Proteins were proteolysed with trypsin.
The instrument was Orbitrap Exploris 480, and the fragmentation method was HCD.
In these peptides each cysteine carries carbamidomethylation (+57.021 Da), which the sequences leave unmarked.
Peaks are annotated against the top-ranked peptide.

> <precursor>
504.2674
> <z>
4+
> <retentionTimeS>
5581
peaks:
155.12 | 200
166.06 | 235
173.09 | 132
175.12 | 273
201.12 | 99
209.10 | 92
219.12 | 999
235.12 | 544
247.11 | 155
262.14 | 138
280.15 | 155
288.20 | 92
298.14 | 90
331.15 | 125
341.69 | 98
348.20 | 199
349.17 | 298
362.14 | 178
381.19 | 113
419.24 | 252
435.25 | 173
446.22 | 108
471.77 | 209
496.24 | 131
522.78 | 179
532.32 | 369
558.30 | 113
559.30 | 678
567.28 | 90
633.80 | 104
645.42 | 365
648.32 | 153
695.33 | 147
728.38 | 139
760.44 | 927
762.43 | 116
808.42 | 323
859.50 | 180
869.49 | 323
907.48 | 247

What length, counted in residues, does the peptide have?
The peptide is 19 residues long.

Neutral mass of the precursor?
2013.040 Da, from (m/z − 1.00728) × 4.

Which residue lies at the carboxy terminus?
Lysine [K].

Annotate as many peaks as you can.
559.30: b5, 808.42: y7, 349.17: y3, 907.48: y8, 348.20: b3, 522.78: y9²⁺, 280.15: b5²⁺, 695.33: y6, 728.38: y14²⁺, 262.14: y2, 496.24: y4, 381.19: int. TAAH, 558.30: y10²⁺, 567.28: y5

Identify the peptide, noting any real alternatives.
LPHPNPATAAHVLQAFSDK (confident, 99%)

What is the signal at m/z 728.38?
Ion y14²⁺ is the peak at m/z 728.38: the last 14 residues (PATAAHVLQAFSDK), charge 2+.